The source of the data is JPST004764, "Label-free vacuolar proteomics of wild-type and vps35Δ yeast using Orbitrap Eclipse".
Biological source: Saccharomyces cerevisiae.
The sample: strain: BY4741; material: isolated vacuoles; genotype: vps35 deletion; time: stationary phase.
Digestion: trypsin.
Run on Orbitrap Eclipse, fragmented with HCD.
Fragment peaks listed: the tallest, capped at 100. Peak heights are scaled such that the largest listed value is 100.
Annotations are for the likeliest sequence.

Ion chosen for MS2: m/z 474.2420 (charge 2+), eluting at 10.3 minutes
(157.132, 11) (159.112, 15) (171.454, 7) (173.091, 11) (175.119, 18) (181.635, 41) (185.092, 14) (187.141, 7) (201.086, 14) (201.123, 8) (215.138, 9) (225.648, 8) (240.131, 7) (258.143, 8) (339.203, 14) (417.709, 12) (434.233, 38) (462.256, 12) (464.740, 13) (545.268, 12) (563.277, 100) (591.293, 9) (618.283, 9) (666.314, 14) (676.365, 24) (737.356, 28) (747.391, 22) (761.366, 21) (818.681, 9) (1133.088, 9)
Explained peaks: y1+ +R = 175.119; y4+ +AST = 434.233; y5+ +E = 563.277; y6+ +I = 676.365; y7+ +A = 747.391; b2+ +EA = 201.086; y5-H2O+ = 545.268; a2+ = 173.091
Shortlist:
1) EAAIEASTR: confident, 99%
Modifications: none | Mass error: -2.7 ppm | Explained intensity: 46% | Observed mass: 946.469 Da | Cleavage: one end was not made by the enzyme | Residues whose order the peaks leave open: E1-A2, A6-T8